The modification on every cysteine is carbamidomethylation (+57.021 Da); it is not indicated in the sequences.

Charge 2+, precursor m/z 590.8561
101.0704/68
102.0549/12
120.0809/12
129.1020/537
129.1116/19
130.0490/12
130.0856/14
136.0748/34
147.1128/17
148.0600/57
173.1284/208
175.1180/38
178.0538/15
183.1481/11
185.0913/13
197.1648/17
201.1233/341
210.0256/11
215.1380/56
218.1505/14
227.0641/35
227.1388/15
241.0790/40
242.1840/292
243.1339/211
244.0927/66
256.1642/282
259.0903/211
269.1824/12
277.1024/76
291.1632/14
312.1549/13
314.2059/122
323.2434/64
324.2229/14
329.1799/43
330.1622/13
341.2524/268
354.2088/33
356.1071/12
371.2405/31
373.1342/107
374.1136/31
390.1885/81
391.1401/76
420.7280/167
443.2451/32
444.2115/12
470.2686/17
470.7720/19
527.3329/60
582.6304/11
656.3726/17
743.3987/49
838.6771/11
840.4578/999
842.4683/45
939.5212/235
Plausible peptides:
#1 IKVPSEGVPVR	almost certain
Chemical formula: C53H93N15O15; Theoretical neutral mass: 1179.6976 Da; Mass error: +0.1 ppm
Annotation:
101.0704/68 [?]
102.0549/12 [immonium E]
120.0809/12 [?]
129.1020/537 [?]
129.1116/19 [immonium R]
130.0490/12 [?]
130.0856/14 [?]
136.0748/34 [?]
147.1128/17 [?]
148.0600/57 [?]
173.1284/208 [?]
175.1180/38 [y1]
178.0538/15 [?]
183.1481/11 [?]
185.0913/13 [PS internal]
197.1648/17 [?]
201.1233/341 [?]
210.0256/11 [?]
215.1380/56 [?]
218.1505/14 [?]
227.0641/35 [?]
227.1388/15 [?]
241.0790/40 [?]
242.1840/292 [b2]
243.1339/211 [?]
244.0927/66 [?]
256.1642/282 [?]
259.0903/211 [?]
269.1824/12 [?]
277.1024/76 [?]
291.1632/14 [?]
312.1549/13 [?]
314.2059/122 [?]
323.2434/64 [b3-H2O]
324.2229/14 [b3-NH3]
329.1799/43 [?]
330.1622/13 [?]
341.2524/268 [b3]
354.2088/33 [y3-NH3]
356.1071/12 [?]
371.2405/31 [y3]
373.1342/107 [?]
374.1136/31 [?]
390.1885/81 [?]
391.1401/76 [?]
420.7280/167 [y8²⁺]
443.2451/32 [?]
444.2115/12 [?]
470.2686/17 [y9²⁺]
470.7720/19 [y9²⁺ iso1]
527.3329/60 [y5]
582.6304/11 [?]
656.3726/17 [y6]
743.3987/49 [y7]
838.6771/11 [?]
840.4578/999 [y8]
842.4683/45 [?]
939.5212/235 [y9]

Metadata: Source species: Bacillus subtilis. Sample details: strain: NCIB3610. Proteins were digested with trypsin. Data acquired on Q Exactive.